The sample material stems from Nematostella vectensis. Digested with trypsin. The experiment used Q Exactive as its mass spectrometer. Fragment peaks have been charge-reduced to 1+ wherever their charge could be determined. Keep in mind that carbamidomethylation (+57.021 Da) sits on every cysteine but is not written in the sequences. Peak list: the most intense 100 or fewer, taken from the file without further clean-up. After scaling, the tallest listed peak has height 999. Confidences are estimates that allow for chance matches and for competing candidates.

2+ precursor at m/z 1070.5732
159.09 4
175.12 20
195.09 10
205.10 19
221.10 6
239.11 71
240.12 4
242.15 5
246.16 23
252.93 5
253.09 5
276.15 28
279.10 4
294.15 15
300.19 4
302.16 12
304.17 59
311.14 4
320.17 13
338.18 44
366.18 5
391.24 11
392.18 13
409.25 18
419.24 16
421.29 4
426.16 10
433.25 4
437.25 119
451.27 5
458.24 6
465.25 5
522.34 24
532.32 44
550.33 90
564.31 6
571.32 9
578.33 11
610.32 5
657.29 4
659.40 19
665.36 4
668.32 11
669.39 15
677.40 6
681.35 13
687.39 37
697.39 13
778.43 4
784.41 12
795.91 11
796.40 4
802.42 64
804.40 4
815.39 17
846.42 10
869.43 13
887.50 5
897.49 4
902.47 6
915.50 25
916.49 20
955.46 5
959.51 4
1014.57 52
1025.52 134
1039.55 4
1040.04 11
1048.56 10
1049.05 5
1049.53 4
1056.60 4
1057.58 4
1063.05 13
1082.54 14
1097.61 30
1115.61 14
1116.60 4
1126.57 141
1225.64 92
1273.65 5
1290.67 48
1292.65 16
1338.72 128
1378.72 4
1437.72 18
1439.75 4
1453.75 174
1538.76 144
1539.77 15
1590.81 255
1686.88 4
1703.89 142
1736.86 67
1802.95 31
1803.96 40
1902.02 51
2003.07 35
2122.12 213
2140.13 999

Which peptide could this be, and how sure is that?
HTVVLHDLVTPIFACYVR [0.99]

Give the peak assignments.
175.12,y1+
668.32,y5+
815.39,y6+
1025.52,y8+
1126.57,y9+
1225.64,y10+
1338.72,y11+
1453.75,y12+
1590.81,y13+
795.91,y13++
1802.95,y15+
1902.02,y16+
2003.07,y17+
239.11,b2+
338.18,b3+
437.25,b4+
550.33,b5+
687.39,b6+
802.42,b7+
915.50,b8+
1014.57,b9+
1115.61,b10+
1703.89,b15+
1686.88,y14-NH3+
221.10,b2-H2O+
320.17,b3-H2O+
419.24,b4-H2O+
532.32,b5-H2O+
669.39,b6-H2O+
784.41,b7-H2O+
897.49,b8-H2O+
1097.61,b10-H2O+
409.25,a4+
522.34,a5+
659.40,a6+
887.50,a8+
2140.13,parent+
253.09,internal-HD
300.19,internal-TVV
366.18,internal-LHD
465.25,internal-VLHD
240.12,b2+ isotope
796.40,y13++ isotope
1803.96,y15+ isotope

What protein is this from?
F5/8 type C domain-containing protein (NEMVEDRAFT_v1g129973, A7SSH2), residues 174 to 191.

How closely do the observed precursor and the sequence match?
Referenced to the computed m/z of 1070.5722, the error is +0.9 ppm.